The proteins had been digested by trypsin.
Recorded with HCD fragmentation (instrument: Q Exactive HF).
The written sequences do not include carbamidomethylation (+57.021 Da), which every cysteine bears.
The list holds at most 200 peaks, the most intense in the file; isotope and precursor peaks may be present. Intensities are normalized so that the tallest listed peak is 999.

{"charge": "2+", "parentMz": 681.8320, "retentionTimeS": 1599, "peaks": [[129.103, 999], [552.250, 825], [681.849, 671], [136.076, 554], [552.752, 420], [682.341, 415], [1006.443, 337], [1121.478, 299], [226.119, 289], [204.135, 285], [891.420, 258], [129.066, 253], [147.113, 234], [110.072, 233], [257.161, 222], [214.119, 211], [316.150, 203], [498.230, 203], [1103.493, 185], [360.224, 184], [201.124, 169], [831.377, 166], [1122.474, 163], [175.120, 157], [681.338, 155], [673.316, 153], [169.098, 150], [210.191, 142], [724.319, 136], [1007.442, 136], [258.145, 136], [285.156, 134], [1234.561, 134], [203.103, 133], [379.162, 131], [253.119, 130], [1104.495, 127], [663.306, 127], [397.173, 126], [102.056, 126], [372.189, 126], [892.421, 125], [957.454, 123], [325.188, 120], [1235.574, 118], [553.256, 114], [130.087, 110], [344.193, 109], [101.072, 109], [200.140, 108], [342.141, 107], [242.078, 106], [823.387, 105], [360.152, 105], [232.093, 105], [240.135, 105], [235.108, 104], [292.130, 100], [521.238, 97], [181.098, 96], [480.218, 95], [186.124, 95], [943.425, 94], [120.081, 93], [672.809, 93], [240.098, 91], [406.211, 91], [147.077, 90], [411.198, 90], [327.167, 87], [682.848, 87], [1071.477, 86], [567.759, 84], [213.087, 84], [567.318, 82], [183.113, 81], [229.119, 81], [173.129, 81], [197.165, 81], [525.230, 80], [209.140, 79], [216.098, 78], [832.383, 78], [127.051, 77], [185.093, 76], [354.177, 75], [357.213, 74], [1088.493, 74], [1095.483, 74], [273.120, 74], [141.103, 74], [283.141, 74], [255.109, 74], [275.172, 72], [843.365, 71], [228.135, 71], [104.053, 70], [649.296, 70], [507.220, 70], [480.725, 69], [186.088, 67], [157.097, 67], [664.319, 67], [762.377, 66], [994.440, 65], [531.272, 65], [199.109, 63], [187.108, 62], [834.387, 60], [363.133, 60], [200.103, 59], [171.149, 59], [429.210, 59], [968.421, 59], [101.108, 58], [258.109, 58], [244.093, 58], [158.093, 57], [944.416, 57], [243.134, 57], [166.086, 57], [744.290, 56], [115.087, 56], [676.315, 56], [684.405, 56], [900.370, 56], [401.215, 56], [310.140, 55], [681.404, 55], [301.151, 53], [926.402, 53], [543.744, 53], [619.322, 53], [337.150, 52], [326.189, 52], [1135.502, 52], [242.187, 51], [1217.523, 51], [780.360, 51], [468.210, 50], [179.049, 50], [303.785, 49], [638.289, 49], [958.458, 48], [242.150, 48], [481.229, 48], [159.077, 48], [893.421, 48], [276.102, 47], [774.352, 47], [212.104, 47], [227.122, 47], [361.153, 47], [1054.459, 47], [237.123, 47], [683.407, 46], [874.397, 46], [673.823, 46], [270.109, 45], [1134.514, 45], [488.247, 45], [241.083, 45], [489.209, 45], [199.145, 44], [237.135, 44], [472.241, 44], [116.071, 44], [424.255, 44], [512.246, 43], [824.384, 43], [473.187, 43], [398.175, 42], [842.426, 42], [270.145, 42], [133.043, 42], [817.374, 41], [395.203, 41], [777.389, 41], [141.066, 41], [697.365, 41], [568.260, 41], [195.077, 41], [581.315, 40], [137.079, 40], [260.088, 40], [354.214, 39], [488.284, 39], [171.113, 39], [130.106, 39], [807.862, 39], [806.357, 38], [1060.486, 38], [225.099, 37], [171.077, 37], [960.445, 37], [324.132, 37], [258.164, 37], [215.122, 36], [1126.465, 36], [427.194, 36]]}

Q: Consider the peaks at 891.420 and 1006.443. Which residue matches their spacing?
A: The step is 115.023; aspartate (D) has residue mass 115.027 and matches it.

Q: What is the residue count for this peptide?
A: It has 11 residues.

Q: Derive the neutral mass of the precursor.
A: 1361.649 Da, the result of (m/z minus 1.00728) times 2.

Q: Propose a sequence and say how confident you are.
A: KIDDELQDMQK (very high, 99%)

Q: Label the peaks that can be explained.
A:
* 101.072 = imm. Q
* 101.108 = a1
* 102.056 = imm. E
* 104.053 = imm. M
* 129.103 = y1-H2O
* 130.087 = y1-NH3
* 130.106 = y1-H2O M+1
* 147.113 = y1
* 242.187 = b2
* 257.161 = y2-H2O
* 258.145 = y2-NH3
* 258.164 = y2-H2O M+1
* 275.172 = y2
* 316.150 = y5-H2O(2+)
* 357.213 = b3
* 406.211 = y3
* 472.241 = b4
* 521.238 = y4
* 649.296 = y5
* 673.316 = parent-NH3(2+)
* 673.823 = parent-NH3(2+) M+1
* 762.377 = y6
* 842.426 = b7
* 874.397 = y7-NH3
* 891.420 = y7
* 892.421 = y7 M+1
* 893.421 = y7 M+2
* 957.454 = b8
* 958.458 = b8 M+1
* 1006.443 = y8
* 1007.442 = y8 M+1
* 1088.493 = b9
* 1121.478 = y9
* 1122.474 = y9 M+1
* 1234.561 = y10
* 1235.574 = y10 M+1

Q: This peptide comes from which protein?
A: Uncharacterized protein LOC116287325 (LOC116287325, A0A6P8H330, Actinia tenebrosa), residues 93 to 103.